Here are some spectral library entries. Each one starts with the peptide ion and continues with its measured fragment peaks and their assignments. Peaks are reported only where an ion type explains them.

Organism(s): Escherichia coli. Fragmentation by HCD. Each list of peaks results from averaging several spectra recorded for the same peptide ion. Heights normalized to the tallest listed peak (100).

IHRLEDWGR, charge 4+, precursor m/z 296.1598
```text
pk 84.045 3 imm E-H2O
pk 86.097 100 imm L/I
pk 88.040 2 imm D
pk 102.056 3 imm E
pk 110.072 33 imm H
pk 112.088 7 imm R-NH3
pk 158.093 13 y1-NH3
pk 159.092 52 imm W
pk 175.119 16 y1
pk 201.100 17 y3-NH3++
pk 204.130 3 b3++
pk 215.114 9 y2-NH3
pk 223.156 3 a2
pk 232.141 79 y2
pk 251.152 5 b2
pk 294.167 7 internal HR
pk 390.224 3 b3-NH3
pk 407.250 3 b3
pk 418.221 2 y3
pk 514.264 4 internal RLED
pk 536.294 6 internal HRLE
```
Probability correct: 98%

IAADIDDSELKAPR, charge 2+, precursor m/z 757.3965
```text
pk 157.133 46 a2
pk 175.119 99 y1
pk 185.128 88 b2
pk 272.172 48 y2
pk 371.191 60 b4
pk 572.302 35 y10++
pk 584.389 25 y5
pk 629.817 31 y11++
pk 700.854 57 y13++
pk 800.460 38 y7
pk 915.490 41 y8
pk 1030.516 100 y9
pk 1143.605 54 y10
pk 1258.620 32 y11
pk 1329.663 51 y12
```
Probability correct: 99%